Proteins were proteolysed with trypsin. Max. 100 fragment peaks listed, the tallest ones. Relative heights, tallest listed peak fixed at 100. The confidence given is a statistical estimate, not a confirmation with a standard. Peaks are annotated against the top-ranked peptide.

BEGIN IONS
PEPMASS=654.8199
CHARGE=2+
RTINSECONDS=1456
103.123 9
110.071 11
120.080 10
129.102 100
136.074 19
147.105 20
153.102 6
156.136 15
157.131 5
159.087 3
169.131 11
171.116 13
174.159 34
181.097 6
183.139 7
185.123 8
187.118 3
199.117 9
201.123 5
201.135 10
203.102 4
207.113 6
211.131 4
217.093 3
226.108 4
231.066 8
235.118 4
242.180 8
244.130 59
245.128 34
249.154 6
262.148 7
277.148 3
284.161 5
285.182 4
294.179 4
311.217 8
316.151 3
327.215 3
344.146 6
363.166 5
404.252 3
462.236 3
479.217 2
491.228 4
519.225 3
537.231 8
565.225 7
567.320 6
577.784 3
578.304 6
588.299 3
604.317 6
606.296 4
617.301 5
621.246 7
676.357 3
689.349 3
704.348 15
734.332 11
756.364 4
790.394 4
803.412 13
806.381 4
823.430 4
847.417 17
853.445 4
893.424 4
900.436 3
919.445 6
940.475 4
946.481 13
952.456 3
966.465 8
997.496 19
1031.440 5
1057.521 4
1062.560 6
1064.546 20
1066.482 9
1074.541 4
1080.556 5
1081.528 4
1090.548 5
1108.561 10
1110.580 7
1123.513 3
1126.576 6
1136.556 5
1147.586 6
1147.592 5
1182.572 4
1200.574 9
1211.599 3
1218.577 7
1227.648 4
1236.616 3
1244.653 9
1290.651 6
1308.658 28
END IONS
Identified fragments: 262.148 is y2; 621.246 is y5; 734.332 is y6; 847.417 is y7; 946.481 is y8; 1074.541 is y9; 363.166 is b3; 462.236 is b4; 245.128 is y2-17; 1057.521 is y9-17; 207.113 is a2; 136.074 is imm. Y
Candidate: AYQVLIDEDSR (90%)
Calculated monoisotopic mass: 1307.6357 Da | Precursor mass error: -8.0 ppm | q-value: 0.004